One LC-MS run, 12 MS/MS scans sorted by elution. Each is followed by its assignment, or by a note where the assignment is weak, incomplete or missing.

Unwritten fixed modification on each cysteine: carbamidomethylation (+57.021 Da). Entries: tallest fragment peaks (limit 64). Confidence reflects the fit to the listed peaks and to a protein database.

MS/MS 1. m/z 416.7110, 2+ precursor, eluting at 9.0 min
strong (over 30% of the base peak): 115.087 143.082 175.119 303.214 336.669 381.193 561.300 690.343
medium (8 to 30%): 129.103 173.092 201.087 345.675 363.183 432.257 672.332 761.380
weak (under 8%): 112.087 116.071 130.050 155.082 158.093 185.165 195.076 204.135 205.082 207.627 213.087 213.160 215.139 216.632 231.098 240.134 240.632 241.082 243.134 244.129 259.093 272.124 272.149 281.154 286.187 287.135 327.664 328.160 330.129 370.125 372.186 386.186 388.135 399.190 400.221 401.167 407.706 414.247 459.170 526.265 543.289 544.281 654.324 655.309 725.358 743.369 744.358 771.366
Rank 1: AAEEEKR
Reliability: secure
Calculated mass: 831.4086 Da; Matched intensity: 90%; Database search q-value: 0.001; Species: Homo sapiens
Interpreted peaks: 112.087 = immonium R-NH3, 115.087 = a2+, 143.082 = b2+, 158.093 = y1-NH3+, 173.092 = internal AE-CO, 175.119 = y1+, 201.087 = internal AE, 231.098 = internal EE-CO, 241.082 = internal EE-H2O, 244.129 = a3+, 259.093 = internal EE, 272.124 = b3+, 272.149 = y4-H2O++, 281.154 = y4++, 286.187 = y2-NH3+, 303.214 = y2+, 330.129 = internal AEE, 336.669 = y5-H2O++, 345.675 = y5++, 370.125 = internal EEE-H2O, 372.186 = y6-H2O++, 381.193 = y6++, 388.135 = internal EEE, 401.167 = b4+, 407.706 = p-H2O++, 414.247 = y3-H2O+, 432.257 = y3+, 459.170 = internal AEEE, 543.289 = y4-H2O+, 561.300 = y4+, 672.332 = y5-H2O+, 690.343 = y5+, 743.369 = y6-H2O+, 744.358 = y6-NH3+, 761.380 = y6+

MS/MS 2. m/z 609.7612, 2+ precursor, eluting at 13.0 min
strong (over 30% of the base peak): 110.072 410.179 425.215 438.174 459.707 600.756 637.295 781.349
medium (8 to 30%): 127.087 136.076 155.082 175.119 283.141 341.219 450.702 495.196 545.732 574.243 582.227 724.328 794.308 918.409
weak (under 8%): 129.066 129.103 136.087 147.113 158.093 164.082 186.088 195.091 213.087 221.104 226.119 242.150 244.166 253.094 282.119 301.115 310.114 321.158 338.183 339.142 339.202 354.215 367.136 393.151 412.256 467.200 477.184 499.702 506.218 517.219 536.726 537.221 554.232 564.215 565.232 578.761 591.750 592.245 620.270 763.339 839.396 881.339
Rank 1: AGGDHGSPDSYR
Reliability: secure
Calculated mass: 1217.5061 Da; Matched intensity: 82%; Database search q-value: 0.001; Species: Homo sapiens
Interpreted peaks: 110.072 = immonium H, 129.066 = b2+, 136.076 = immonium Y, 158.093 = a3+, 175.119 = y1+, 186.088 = b3+, 213.087 = internal PD, 253.094 = internal DH, 282.119 = internal HGS, 301.115 = b4+, 310.114 = internal GDH, 321.158 = y2-NH3+, 338.183 = y2+, 367.136 = internal GGDH, 410.179 = a5+, 425.215 = y3+, 438.174 = b5+, 450.702 = y8-H2O++, 459.707 = y8++, 467.200 = a6+, 477.184 = b6-H2O+, 495.196 = b6+, 517.219 = y9++, 536.726 = y10-H2O++, 537.221 = y10-NH3++, 545.732 = y10++, 554.232 = a7+, 564.215 = b7-H2O+, 565.232 = y11-H2O++, 574.243 = y11++, 582.227 = b7+, 600.756 = p-H2O++, 620.270 = y5-NH3+, 637.295 = y5+, 724.328 = y6+, 763.339 = y7-H2O+, 781.349 = y7+, 794.308 = b9+, 881.339 = b10+, 918.409 = y8+

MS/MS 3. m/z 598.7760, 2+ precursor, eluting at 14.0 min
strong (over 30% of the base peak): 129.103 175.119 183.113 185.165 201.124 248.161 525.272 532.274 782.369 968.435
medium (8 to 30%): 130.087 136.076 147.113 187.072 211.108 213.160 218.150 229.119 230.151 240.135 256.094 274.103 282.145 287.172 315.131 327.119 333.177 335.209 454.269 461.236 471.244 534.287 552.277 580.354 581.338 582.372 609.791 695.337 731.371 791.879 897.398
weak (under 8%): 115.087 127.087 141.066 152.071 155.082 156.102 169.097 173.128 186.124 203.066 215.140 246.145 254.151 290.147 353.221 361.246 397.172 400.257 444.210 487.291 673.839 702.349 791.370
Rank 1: EVADSYAQN(deam)AK
Reliability: secure
Calculated mass: 1195.5357 Da; Matched intensity: 47%; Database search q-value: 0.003; Species: Homo sapiens
Interpreted peaks: 129.103 = y1-H2O+, 130.087 = y1-NH3+, 136.076 = immonium Y, 147.113 = y1+, 201.124 = a2+, 211.108 = b2-H2O+, 218.150 = y2+, 229.119 = b2+, 256.094 = internal ADS-H2O, 274.103 = internal ADS, 282.145 = b3-H2O+, 315.131 = internal AQN(deam), 333.177 = y3+, 397.172 = b4-H2O+, 444.210 = y4-NH3+, 461.236 = y4+, 532.274 = y5+, 695.337 = y6+, 782.369 = y7+, 897.398 = y8+, 968.435 = y9+

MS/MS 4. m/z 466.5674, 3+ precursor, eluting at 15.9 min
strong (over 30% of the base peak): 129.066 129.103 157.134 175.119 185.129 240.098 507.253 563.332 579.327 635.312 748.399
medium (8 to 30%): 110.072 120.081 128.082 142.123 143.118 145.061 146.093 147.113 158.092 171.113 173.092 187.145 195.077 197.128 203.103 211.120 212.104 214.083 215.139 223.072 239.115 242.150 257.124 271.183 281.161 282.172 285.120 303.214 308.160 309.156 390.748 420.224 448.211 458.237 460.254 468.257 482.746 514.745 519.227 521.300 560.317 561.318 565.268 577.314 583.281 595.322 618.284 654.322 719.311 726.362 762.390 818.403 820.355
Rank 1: QQIGSSAM(ox)P(ox)YKR
Reliability: favoured
Interpreted peaks: 158.092 = y1-NH3+, 175.119 = y1+, 239.115 = b2-H2O+, 240.098 = b2-NH3+, 257.124 = b2+, 303.214 = y2+, 482.746 = y9-CH4SO++, 514.745 = y9++, 561.318 = y4-H2O+, 579.327 = y4+, 583.281 = b6-H2O+, 635.312 = y11++, 654.322 = b7-H2O+, 726.362 = y5+

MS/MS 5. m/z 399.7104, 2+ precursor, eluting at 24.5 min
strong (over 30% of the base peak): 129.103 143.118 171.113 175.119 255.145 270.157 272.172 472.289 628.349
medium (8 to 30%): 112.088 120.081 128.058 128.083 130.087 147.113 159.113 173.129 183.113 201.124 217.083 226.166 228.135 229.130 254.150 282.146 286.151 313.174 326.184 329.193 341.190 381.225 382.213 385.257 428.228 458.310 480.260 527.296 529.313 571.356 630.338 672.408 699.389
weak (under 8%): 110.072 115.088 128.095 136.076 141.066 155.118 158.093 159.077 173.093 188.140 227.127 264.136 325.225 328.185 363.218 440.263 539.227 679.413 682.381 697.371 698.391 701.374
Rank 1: TGDHAGIK
Reliability: uncertain
Interpreted peaks: 110.072 = immonium H, 129.103 = y1-H2O+, 130.087 = y1-NH3+, 141.066 = b2-H2O+, 147.113 = y1+, 159.077 = b2+, 539.227 = b6+, 697.371 = y7+

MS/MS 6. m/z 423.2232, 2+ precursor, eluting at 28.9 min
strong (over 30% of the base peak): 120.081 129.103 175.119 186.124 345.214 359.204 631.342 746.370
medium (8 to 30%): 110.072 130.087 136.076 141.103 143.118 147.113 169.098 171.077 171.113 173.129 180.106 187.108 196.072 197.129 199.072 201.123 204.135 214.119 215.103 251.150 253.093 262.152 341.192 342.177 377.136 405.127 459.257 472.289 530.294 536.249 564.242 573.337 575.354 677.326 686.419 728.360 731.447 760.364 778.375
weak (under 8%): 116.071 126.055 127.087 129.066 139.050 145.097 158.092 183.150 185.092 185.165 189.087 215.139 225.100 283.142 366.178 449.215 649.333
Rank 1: VDTANPTK
Reliability: secure
Calculated mass: 844.4290 Da; Matched intensity: 26%; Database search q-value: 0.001
Interpreted peaks: 129.103 = y1-H2O+, 130.087 = y1-NH3+, 147.113 = y1+, 187.108 = a2+, 215.103 = b2+, 283.142 = internal ANP, 345.214 = y3+, 459.257 = y4+, 530.294 = y5+, 631.342 = y6+, 728.360 = y7-H2O+, 746.370 = y7+

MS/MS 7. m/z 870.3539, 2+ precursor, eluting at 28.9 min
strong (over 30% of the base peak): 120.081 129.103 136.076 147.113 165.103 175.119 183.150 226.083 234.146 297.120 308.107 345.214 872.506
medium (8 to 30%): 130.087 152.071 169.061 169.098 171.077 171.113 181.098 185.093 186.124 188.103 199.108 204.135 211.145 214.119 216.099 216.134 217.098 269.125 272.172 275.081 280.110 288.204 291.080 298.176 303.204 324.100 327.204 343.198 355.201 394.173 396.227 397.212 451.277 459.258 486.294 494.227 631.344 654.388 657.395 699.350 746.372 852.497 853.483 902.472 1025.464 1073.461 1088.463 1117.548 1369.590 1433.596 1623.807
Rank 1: FCNTEDEETM(diox)YLR
Reliability: outside chance
Interpreted peaks: 120.081 = immonium F, 136.076 = immonium Y, 175.119 = y1+, 280.110 = a2+, 288.204 = y2+, 308.107 = b2+, 1088.463 = y8+

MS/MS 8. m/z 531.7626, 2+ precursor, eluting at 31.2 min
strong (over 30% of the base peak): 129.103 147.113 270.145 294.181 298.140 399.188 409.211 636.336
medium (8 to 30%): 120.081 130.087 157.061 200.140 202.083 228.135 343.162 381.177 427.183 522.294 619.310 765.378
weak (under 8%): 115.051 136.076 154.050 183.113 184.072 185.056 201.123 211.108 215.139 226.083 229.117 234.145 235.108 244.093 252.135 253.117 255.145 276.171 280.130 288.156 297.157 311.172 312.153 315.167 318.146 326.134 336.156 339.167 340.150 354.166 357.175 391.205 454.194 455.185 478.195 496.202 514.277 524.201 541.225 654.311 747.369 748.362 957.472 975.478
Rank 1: unassigned

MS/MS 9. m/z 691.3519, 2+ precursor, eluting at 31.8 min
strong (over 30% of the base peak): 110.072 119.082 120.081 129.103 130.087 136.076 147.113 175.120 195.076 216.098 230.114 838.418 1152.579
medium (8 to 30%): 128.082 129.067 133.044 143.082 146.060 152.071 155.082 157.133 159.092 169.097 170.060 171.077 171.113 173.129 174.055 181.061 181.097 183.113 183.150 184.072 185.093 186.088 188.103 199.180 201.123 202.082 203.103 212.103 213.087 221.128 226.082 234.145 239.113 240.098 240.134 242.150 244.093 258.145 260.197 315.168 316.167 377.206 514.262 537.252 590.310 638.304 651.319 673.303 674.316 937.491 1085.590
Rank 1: TQSQVSITCMVK
Reliability: secure
Calculated mass: 1380.6741 Da; Matched intensity: 31%; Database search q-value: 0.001
Interpreted peaks: 129.103 = y1-H2O+, 130.087 = y1-NH3+, 133.044 = immonium C(cam), 147.113 = y1+, 212.103 = b2-H2O+, 213.087 = b2-NH3+, 230.114 = b2+, 315.168 = internal SQV, 537.252 = y4+, 638.304 = y5+, 838.418 = y7+, 937.491 = y8+, 1152.579 = y10+

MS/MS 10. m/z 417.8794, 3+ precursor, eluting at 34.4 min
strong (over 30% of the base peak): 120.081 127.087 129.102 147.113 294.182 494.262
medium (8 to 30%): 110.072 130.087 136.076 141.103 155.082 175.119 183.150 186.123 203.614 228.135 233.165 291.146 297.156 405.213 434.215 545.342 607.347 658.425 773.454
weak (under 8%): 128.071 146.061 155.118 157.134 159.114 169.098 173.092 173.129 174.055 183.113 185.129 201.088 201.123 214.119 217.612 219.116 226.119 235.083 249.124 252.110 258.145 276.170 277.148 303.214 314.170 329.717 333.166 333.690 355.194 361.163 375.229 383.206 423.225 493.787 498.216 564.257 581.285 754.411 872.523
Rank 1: M(ox)VNHFIAEFK
Reliability: uncertain
Other candidates: MVNH(ox)FIAEFK (outside chance)
Interpreted peaks for the leading candidate: 110.072 = immonium H, 120.081 = immonium F, 129.102 = y1-H2O+, 130.087 = y1-NH3+, 147.113 = y1+, 183.113 = b2-CH4SO+, 219.116 = a2+, 276.170 = y2-H2O+, 294.182 = y2+, 297.156 = b3-CH4SO+, 314.170 = internal IAE, 405.213 = y3-H2O+, 423.225 = y3+, 434.215 = b4-CH4SO+, 494.262 = y4+, 498.216 = b4+, 581.285 = b5-CH4SO+, 607.347 = y5+, 754.411 = y6+

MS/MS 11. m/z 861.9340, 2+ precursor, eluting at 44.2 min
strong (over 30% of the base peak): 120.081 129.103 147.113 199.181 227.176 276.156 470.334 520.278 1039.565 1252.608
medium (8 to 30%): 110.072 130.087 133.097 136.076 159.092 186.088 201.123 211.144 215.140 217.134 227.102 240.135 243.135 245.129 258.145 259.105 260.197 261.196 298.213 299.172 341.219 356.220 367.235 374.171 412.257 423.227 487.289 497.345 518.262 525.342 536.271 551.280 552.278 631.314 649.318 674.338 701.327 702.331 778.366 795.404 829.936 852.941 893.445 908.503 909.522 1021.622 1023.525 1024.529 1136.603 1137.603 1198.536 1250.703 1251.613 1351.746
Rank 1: LLANLKEM(diox)EEPFEK
Reliability: probable
Calculated mass: 1721.8546 Da; Matched intensity: 54%; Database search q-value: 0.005; Species: Homo sapiens
Interpreted peaks: 120.081 = immonium F, 129.103 = y1-H2O+, 130.087 = y1-NH3+, 147.113 = y1+, 186.088 = internal AN, 199.181 = a2+, 217.134 = internal PF-CO, 227.102 = internal EP, 227.176 = b2+, 245.129 = internal PF, 258.145 = y2-H2O+, 276.156 = y2+, 298.213 = b3+, 299.172 = internal LAN, 374.171 = internal EPF, 412.257 = b4+, 423.227 = y3+, 497.345 = a5+, 520.278 = y4+, 525.342 = b5+, 631.314 = y5-H2O+, 649.318 = y5+, 778.366 = y6+, 852.941 = p-H2O++, 1198.536 = y9+

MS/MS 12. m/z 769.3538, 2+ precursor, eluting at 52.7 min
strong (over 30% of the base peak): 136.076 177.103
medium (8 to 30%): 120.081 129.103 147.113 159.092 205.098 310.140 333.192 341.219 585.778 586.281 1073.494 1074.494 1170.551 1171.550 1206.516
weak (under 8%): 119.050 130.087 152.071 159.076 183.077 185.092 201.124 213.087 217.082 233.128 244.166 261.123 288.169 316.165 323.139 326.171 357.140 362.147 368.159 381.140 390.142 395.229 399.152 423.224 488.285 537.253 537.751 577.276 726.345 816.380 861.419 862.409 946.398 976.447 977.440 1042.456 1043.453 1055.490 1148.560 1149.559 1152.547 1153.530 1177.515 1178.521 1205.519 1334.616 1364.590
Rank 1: GFYPPDIYTEWK with a sodium ion in place of a proton (+21.982 Da) (unlocalised)
Reliability: probable
Interpreted peaks: 120.081 = immonium F, 129.103 = y1-H2O+, 130.087 = y1-NH3+, 136.076 = immonium Y, 147.113 = y1+, 159.092 = immonium W, 177.103 = a2+, 205.098 = b2+, 233.128 = internal YP-CO, 261.123 = internal YP, 316.165 = y2-NH3+, 333.192 = y2+, 368.159 = b3+, 537.253 = y8++, 537.751 = y8++ iso1, 585.778 = y9++, 726.345 = y5+, 976.447 = y7+, 1055.490 = y8-H2O+, 1073.494 = y8+, 1074.494 = y8+ iso1, 1152.547 = y9-H2O+, 1153.530 = y9-NH3+, 1170.551 = y9+, 1177.515 = a10+, 1205.519 = b10+

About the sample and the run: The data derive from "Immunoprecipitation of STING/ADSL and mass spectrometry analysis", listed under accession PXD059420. Taxonomy: Homo sapiens. The study looks for proteins that interact with STING under hypoxia in a breast cancer cell line, using anti-Flag immunoprecipitation of Flag-STING followed by gel separation and LC-MS/MS. It also maps phosphorylation of purified ADSL by IKKβ in an in vitro kinase assay. Experimental condition: strain: BT-549; material: cells; genotype: Flag-STING expression; treatment: anti-Flag immunoprecipitation. Digestion enzyme: trypsin. Instrument: LTQ Orbitrap Elite (fragmentation by HCD).